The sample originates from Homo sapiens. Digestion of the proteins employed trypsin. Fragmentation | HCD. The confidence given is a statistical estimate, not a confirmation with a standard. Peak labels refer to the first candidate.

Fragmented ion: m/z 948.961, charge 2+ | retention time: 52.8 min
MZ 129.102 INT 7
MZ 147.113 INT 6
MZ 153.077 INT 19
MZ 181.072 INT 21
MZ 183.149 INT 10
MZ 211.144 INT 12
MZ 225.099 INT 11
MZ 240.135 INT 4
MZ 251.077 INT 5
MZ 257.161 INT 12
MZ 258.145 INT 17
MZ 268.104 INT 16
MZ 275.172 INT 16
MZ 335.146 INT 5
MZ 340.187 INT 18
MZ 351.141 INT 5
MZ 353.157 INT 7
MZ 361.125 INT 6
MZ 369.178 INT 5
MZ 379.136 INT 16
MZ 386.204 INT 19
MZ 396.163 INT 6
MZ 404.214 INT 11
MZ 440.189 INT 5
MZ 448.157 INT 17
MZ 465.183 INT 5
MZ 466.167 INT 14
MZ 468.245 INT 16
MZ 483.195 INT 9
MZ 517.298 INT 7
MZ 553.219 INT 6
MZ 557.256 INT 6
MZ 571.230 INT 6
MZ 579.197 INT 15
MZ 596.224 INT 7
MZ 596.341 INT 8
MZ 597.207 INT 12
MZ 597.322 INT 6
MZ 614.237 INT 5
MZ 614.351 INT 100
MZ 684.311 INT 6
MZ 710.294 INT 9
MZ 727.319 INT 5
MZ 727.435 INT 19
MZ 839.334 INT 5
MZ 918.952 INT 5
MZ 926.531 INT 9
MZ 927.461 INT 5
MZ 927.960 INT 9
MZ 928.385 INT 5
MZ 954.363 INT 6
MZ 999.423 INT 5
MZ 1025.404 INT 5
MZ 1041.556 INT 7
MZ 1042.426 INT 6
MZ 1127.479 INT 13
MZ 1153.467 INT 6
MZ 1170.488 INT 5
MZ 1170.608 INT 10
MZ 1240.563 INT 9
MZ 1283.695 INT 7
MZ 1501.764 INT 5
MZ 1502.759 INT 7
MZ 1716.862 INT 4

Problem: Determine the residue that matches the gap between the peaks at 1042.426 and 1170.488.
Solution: Measured gap 128.062 versus residue mass 128.059: a match to glutamine (Q).

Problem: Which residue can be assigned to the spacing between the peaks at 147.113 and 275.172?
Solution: They sit 128.059 apart, and that matches glutamine (Q) (residue mass 128.059).

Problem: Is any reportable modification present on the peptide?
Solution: Yes. Present: carbamylation on the N-terminus.

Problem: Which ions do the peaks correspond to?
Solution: 147.113 = y1 | 275.172 = y2 | 404.214 = y3 | 517.298 = y4 | 614.351 = y5 | 727.435 = y6 | 926.531 = y8 | 1041.556 = y9 | 1170.608 = y10 | 1283.695 = y11 | 1501.764 = y13 | 1716.862 = y15 | 181.072 = b1 | 268.104 = b2 | 396.163 = b3 | 483.195 = b4 | 614.237 = b5 | 727.319 = b6 | 1042.426 = b9 | 1170.488 = b10 | 129.102 = y1-H2O | 257.161 = y2-H2O | 258.145 = y2-NH3 | 386.204 = y3-H2O | 596.341 = y5-H2O | 597.322 = y5-NH3 | 379.136 = b3-NH3 | 465.183 = b4-H2O | 466.167 = b4-NH3 | 596.224 = b5-H2O | 597.207 = b5-NH3 | 710.294 = b6-NH3 | 839.334 = b7-NH3 | 954.363 = b8-NH3 | 1025.404 = b9-NH3 | 1153.467 = b10-NH3 | 153.077 = a1 | 183.149 = internal LP-CO | 211.144 = internal LP | 340.187 = internal PLE | 468.245 = internal PLEQ | 1502.759 = y13 isotope

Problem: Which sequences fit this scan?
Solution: (carb)-HSQSMIEDAQLPLEQK 99%

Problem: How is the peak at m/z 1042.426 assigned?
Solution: That's b9 at m/z 1042.426, in other words the first 9 residues (HSQSMIEDA), charge 1+.

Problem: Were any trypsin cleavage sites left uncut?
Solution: No missed cleavages.

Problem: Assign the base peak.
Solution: The signal at m/z 614.351 corresponds to y5, namely the last 5 residues (PLEQK), charge 1+.